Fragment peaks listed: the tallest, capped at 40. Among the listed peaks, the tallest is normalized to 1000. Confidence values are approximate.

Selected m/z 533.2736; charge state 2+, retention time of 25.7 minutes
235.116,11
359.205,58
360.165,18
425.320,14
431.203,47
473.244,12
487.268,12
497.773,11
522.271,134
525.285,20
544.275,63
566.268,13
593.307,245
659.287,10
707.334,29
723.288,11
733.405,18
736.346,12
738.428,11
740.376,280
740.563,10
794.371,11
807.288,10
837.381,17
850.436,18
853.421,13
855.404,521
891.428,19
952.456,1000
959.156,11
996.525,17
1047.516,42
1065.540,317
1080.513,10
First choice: LPDFAYPSR
Estimated probability: 99%
Modifications: none
Monoisotopic mass: 1064.5291 Da
Matched intensity: 87%
Bond coverage: 7 of 8
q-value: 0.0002
Precursor neutral mass: 1064.533 Da
Order taken from the database: P7-S8
Ions assigned: 359.205 y3 | 473.244 b4 | 522.271 y4 | 544.275 b5 | 593.307 y5 | 740.376 y6 | 855.404 y7 | 891.428 b8 | 952.456 y8 | 1065.540 precursor

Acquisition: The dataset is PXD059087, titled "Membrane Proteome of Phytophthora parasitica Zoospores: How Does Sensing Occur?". Taxonomy: Phytophthora nicotianae. Sample conditions: material: zoospore flagella membrane fraction; time: zoospore stage; medium: V8 liquid medium, then 2% water agar for 7 days, zoospores released in water; extract: membrane-enriched (Mem-PER), SDS-PAGE gel band in-gel tryptic digest. Enzyme: trypsin. Instrument: timsTOF Pro.